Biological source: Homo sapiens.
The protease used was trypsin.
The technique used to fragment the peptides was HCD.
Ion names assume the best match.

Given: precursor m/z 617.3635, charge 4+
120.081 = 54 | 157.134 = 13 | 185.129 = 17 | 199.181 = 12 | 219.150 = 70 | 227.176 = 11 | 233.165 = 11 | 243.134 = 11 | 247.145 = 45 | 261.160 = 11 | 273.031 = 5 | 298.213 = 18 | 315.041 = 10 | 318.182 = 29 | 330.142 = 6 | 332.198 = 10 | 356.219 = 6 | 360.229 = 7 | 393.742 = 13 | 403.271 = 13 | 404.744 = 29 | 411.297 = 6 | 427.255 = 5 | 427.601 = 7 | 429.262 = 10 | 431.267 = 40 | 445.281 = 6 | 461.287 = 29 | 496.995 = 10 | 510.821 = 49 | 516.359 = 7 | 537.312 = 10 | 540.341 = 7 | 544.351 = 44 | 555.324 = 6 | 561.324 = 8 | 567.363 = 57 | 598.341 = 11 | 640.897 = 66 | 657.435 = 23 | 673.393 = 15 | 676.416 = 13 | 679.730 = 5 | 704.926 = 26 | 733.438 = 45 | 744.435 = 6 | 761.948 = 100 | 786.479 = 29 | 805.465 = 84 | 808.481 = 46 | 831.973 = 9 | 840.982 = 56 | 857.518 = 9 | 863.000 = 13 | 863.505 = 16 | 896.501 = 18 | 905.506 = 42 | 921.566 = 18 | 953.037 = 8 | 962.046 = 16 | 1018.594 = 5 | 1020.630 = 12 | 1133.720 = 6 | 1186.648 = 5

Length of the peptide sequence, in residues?
Number of residues: 24.

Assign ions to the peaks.
761.948 y15++
805.465 y16++
219.150 a2
640.897 y11++
567.363 y10++
840.982 y17++
120.081 immonium F
510.821 y9++
808.481 y7
733.438 y14++
247.145 b2
544.351 b5
905.506 y18++
431.267 b4
404.744 y7++
461.287 y4
318.182 b3
786.479 b7
704.926 y13++
657.435 b6
896.501 y18-H2O++
921.566 y8
298.213 int(AII)
185.129 int(AI)
962.046 y19++
403.271 a4
157.134 int(AI-CO)
676.416 y12++
1020.630 y9
199.181 int(II-CO)
598.341 y5
261.160 int(FL)
233.165 int(FL-CO)
243.134 int(IE)
227.176 int(II)
332.198 int(AFL)
537.312 y16+++
831.973 y17-H2O++
857.518 b8
953.037 y19-H2O++
516.359 a5
427.601 y11+++
360.229 int(FLV)
1133.720 y10
411.297 int(AIII)
356.219 y6++
1186.648 b13
1018.594 y20++
427.255 int(IIEA)

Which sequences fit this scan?
FVAIIIEASGGGAFLVLPLHKTGR
Confidence: 99%

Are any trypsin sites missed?
Missed cleavage count: 1; located after K21.

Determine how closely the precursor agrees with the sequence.
The deviation from the calculated m/z of 617.3612 is +3.7 ppm.

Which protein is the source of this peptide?
Coronin-1C (CORO1C, Q9ULV4), residues 45 to 68.